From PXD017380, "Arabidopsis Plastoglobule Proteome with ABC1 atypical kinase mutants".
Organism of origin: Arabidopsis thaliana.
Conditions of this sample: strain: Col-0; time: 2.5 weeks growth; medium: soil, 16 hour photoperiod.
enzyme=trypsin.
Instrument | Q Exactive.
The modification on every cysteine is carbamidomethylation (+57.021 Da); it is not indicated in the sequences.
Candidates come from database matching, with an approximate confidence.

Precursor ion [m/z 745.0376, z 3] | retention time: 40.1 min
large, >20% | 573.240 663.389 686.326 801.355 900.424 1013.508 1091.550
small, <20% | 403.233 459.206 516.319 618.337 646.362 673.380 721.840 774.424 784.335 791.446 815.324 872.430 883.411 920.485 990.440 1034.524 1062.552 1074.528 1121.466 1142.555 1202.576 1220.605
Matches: {"MLDNMVVPLENGDVDVTMLK": "high"}
Elemental formula: C95H161N23O32S3
Error: +3.1 ppm
Explained intensity: 47%
Cleavages seen: 5 of 19
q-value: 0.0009
Residues whose order the peaks leave open: M1-P8, N11-G12, V14-K20
Labelled peaks:
ion	m/z
y7 2+	403.233
b8-NH3	883.411
b8	900.424
y8	920.485
b9	1013.508
y10-NH3	1074.528
y10	1091.550
b10	1142.555
y11-H2O	1202.576
y11	1220.605